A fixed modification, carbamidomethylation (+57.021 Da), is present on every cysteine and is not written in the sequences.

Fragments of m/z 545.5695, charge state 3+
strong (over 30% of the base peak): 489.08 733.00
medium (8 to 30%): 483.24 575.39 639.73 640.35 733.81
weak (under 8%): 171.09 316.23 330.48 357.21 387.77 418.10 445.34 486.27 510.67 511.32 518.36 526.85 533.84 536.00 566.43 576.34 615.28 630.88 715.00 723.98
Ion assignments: 445.34 [y(7)^2], 510.67 [y(8)^2], 575.39 [y(9)^2], 639.73 [y(10)^2], 733.00 [y(11)^2], 357.21 [b(3)], 486.27 [b(4)], 566.43 [y(9)-H2O^2], 630.88 [y(10)-H2O^2], 483.24 [y(11)-H2O^3 or y(11)-NH3^3], 489.08 [b(8)^2 or y(11)^3]
Best candidate: GLWEEMDDTHM[Oxidation]VR
Est. probability: 95%
Modifications: oxidation on M11
Chemical formula: C68H103N19O24S2
Share of listed intensity explained: 82%

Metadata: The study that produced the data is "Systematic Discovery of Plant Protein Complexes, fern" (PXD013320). The sample is from Ceratopteris richardii. The sample: run type: fraction series; material: frond extract; extract: native extract, size exclusion chromatography. Proteins were cut into peptides with trypsin. Measured on Orbitrap Fusion. Low-resolution MS/MS; allow 0.5 m/z on fragment masses.